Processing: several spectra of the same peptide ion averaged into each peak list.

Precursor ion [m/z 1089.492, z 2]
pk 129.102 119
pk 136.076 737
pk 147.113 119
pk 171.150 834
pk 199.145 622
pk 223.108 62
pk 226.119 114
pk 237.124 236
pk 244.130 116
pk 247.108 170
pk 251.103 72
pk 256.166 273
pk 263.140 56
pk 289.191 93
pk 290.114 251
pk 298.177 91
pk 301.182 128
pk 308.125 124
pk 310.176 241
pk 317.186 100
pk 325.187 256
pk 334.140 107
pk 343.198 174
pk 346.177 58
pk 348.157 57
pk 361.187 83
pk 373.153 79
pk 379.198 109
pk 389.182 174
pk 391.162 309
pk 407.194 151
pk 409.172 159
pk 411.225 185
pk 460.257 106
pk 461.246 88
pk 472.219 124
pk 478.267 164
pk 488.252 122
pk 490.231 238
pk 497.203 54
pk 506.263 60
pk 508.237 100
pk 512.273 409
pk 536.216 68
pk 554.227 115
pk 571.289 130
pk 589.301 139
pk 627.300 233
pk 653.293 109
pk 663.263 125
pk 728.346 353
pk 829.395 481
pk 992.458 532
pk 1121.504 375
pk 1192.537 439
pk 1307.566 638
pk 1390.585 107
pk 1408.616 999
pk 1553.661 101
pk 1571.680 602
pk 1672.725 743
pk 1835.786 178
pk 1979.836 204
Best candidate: VVGSYTYTDAEYTTDTTYK
Confidence: 99%
Lower-ranked matches: n/a
Theoretical neutral mass: 2176.9688 Da
Cleavages seen: 17 of 18
Species: Escherichia coli
Residues whose order the peaks leave open: none
Marked peaks:
ion	m/z
y(1)	147.113
y(2)	310.176
y(3)	411.225
y(4)	512.273
y(5)	627.300
y(6)	728.346
y(7)	829.395
y(8)	992.458
y(9)	1121.504
y(10)	1192.537
y(11)	1307.566
y(12)	1408.616
y(13)	1571.680
y(14)	1672.725
y(15)	1835.786
y(17)	1979.836
b(2)	199.145
b(3)	256.166
b(4)	343.198
b(5)	506.263
y(1)-H2O	129.102
y(13)-H2O	1553.661
b(4)-H2O	325.187
b(5)-H2O	488.252
b(6)-H2O	589.301
a(2)	171.150
a(5)	478.267
int. SY-CO	223.108
int. VGS-H2O	226.119
int. VGS	244.130
int. SY	251.103
int. GSY-H2O	290.114
int. GSY	308.125
int. VGSY	407.194
int. GSYT	409.172
immonium Y	136.076

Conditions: The sample material stems from Escherichia coli. Fragmentation = HCD.